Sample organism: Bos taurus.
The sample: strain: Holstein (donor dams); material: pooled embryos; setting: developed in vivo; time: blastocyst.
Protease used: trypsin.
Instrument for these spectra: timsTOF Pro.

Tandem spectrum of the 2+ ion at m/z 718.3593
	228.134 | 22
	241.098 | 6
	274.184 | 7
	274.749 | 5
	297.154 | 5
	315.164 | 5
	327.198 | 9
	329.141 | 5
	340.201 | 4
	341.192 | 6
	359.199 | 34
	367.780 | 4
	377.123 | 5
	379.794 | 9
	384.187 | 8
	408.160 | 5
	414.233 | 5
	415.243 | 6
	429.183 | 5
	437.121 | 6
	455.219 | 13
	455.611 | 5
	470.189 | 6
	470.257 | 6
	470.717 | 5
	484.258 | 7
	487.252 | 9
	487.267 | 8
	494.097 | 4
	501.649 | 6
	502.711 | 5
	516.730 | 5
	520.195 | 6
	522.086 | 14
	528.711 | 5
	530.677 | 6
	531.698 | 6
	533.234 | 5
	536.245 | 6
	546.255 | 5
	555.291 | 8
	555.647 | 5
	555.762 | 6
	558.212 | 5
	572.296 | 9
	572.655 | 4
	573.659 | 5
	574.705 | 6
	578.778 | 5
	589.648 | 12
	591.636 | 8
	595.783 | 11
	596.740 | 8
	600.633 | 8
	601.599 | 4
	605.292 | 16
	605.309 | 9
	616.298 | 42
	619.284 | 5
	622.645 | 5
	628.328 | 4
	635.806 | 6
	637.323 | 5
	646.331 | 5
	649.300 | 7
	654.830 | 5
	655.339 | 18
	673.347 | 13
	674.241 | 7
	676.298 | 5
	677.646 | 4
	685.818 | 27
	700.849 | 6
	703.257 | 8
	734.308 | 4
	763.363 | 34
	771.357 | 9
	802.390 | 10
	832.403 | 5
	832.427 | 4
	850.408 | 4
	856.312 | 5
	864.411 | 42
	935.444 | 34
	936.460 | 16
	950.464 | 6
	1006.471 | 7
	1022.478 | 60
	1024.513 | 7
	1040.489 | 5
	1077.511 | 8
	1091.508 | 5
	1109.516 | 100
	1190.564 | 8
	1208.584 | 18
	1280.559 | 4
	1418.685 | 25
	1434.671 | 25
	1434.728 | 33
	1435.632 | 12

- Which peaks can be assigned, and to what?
  y3+ 359.199, y4+ 487.252, y5+ 616.298, y6+ 763.363, y7+ 864.411, y8+ 935.444, y9+ 1022.478, y10+ 1109.516, y11+ 1208.584, b3+ 228.134, b4+ 327.198, b5+ 414.233, b7+ 572.296, b8+ 673.347, b11+ 1077.511, y3-H2O+ 341.192, y10-H2O+ 1091.508, y10-H2O++ 546.255, y11-H2O+ 1190.564, y11-H2O++ 595.783, b8-H2O+ 655.339, b9-H2O+ 802.390

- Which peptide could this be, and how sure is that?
  AGVVSSATFEQPSR
ID confidence: 0.99

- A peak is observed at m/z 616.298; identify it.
  The identity of the m/z 616.298 peak is y5+: the last 5 residues (EQPSR), charge 1+.